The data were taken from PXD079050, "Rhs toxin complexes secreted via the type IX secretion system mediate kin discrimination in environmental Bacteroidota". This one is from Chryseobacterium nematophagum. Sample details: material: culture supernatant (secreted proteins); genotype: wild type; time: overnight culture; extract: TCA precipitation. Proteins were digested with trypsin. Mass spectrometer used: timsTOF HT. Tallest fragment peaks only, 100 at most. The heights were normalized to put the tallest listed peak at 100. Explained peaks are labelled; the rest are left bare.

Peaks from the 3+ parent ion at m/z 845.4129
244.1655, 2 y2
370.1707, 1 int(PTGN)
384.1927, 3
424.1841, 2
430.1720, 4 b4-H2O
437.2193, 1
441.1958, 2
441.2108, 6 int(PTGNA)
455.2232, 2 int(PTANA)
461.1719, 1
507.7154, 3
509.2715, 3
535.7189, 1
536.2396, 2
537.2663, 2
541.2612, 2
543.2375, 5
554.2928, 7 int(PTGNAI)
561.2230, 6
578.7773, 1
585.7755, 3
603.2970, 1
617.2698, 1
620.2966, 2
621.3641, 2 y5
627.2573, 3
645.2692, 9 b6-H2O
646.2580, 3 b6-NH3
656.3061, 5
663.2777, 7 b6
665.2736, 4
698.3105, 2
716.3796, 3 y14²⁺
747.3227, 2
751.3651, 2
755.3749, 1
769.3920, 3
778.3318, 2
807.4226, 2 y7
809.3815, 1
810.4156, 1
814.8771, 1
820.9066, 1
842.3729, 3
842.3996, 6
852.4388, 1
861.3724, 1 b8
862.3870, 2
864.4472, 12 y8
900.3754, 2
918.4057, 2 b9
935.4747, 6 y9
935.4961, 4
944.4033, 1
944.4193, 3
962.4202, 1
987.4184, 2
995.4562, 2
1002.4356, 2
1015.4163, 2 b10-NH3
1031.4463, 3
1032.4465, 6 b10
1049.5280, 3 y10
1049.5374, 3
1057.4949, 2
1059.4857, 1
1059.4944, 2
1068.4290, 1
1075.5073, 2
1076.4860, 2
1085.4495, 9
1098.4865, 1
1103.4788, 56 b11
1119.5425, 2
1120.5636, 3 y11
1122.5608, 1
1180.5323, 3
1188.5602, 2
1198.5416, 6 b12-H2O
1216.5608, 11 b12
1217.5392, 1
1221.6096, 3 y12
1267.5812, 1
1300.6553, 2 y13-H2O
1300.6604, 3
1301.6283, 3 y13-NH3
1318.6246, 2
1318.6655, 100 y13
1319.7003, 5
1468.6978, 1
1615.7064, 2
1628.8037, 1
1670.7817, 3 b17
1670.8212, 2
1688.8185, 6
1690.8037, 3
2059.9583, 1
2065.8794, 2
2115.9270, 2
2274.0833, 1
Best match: TC(cam)SVNTPTGNAIPTANAGADYTIPK
Match probability: 99%
Modified residues: carbamidomethylation on C2
Precursor error: +2.0 ppm
Share of listed intensity explained: 62%
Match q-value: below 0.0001